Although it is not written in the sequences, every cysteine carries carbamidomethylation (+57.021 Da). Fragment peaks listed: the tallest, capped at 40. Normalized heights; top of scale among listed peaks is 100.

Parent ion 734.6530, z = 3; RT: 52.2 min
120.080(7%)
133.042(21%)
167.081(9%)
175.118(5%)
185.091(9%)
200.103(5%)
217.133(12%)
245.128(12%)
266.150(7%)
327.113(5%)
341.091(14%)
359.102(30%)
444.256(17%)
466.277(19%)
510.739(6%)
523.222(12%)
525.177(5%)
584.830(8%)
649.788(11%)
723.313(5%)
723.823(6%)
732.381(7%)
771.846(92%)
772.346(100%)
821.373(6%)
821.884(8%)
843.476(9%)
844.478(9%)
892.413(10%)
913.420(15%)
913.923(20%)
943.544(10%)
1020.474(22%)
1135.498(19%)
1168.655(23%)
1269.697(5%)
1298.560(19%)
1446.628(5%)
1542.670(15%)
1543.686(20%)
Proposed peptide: ESCPSVPFYDGACCKPTAR (confidence 99%)
Modifications: only the fixed ones | Chemical formula: C92H140N26O31S3 | Theoretical neutral mass: 2200.9340 Da | Intensity explained: 79% | Protein's organism: Toxoplasma gondii
Fragment ions:
120.080  Imm-F
133.042  Imm-C(cam)
167.081  internal PS-H2O
175.118  y1
185.091  internal PS
217.133  internal PF-CO
245.128  internal PF
359.102  b3-H2O
444.256  y4
510.739  y9^2
523.222  internal PFYD
649.788  y11^2
723.313  y12^2
732.381  y6
771.846  y13^2
772.346  y13^2+i
821.373  y14^2
892.413  y7
913.420  y16^2
913.923  y16^2+i
1020.474  y9
1135.498  y10
1298.560  y11
1542.670  y13
1543.686  y13+i

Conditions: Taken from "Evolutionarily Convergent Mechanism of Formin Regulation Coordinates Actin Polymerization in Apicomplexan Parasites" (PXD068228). The sample originates from Toxoplasma gondii ME49. The sample: strain: ME49; extract: in-gel tryptic digest. Digest: trypsin. Measured on Orbitrap Eclipse.